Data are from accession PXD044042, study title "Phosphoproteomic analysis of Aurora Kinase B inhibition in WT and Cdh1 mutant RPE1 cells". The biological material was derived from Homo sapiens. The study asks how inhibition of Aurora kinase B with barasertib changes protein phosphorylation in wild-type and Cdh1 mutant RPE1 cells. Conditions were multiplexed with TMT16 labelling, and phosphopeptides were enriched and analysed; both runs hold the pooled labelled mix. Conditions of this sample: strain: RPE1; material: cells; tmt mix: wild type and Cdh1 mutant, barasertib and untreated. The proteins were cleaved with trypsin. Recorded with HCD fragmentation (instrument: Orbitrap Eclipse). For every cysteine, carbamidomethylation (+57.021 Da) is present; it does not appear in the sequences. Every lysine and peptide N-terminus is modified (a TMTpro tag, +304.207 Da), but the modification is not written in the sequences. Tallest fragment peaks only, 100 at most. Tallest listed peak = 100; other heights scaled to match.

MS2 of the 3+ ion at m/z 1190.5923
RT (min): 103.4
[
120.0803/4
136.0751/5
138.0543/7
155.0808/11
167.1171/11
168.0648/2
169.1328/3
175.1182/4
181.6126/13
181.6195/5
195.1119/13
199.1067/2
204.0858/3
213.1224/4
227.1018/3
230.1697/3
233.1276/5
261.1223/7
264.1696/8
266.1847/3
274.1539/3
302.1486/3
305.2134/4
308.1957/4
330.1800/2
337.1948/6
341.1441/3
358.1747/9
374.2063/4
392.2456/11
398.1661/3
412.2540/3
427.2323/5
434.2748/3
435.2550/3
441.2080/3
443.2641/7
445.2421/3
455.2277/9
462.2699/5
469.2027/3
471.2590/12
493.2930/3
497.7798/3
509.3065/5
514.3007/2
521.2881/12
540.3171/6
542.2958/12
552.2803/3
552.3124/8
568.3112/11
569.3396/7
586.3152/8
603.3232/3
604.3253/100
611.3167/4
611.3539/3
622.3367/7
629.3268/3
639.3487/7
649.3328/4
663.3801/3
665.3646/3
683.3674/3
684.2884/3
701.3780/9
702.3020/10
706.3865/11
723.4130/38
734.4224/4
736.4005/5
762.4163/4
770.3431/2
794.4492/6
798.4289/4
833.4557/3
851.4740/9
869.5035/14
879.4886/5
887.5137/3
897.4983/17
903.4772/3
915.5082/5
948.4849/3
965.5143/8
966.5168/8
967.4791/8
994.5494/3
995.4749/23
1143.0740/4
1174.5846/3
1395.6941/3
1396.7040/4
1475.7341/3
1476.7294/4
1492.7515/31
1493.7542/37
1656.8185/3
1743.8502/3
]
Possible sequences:
1. SET(+79.97)PPVPPPPPYLASYPGFPENGAPGPPISR [high]
Elemental formula: C157[13C]7H243N36[15N]2O49P
Precursor error: -1.5 ppm
Cleavages seen: 12 of 30
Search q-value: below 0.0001
Organism: Homo sapiens
Residues whose order the peaks leave open: P4-V6, P7-Y16, G18-E21, P25-G26, P27-S30
Fragment ions:
* 604.3253 = b_3-98
* 723.4130 = y_7
* 1493.7542 = y_15 13C
* 1492.7515 = y_15
* 995.4749 = b_6
* 897.4983 = b_6-98
* 195.1119 = internal PP
* 542.2958 = internal PPYLA
* 471.2590 = internal PPYL
* 521.2881 = b_2
* 167.1171 = internal PP-28
* 155.0808 = internal PG
* 568.3112 = internal PPPYL
* 706.3865 = y_7-17
* 392.2456 = b_1
* 702.3020 = b_3
* 455.2277 = internal PPPY
* 851.4740 = y_9
* 358.1747 = internal PPY
* 701.3780 = b_4-98
* 966.5168 = y_10 13C
* 967.4791 = a_6
* 965.5143 = y_10
* 552.3124 = y_5-17
* 639.3487 = internal PPPYLA
* 569.3396 = y_5
* 261.1223 = internal PY
* 794.4492 = y_8
* 136.0751 = imm(Y)
* 462.2699 = internal PGPPI
* 233.1276 = internal PY-28
* 175.1182 = y_1
* 374.2063 = internal PYL
* 1476.7294 = y_15-17 13C
* 649.3328 = internal PPPPPY
* 798.4289 = b_5-98
* 1396.7040 = y_14 13C
* 305.2134 = intact tag
* 308.1957 = internal PPI
* 120.0803 = imm(F)
* 227.1018 = internal PE
* 302.1486 = internal PGF
* 948.4849 = y_10-17
* 1174.5846 = y_12-17
* 341.1441 = internal PEN
* 493.2930 = a_2
* 1475.7341 = y_15-17
* 1395.6941 = y_14
* 469.2027 = internal PENGA
* 552.2803 = internal PPPPY
* 833.4557 = y_9-18
* 665.3646 = internal PPPPYL
* 684.2884 = b_3-18
* 398.1661 = internal PENG
* 994.5494 = b_7-98
* 629.3268 = internal PPYLAS
* 445.2421 = internal PYLA
* 199.1067 = internal PE-28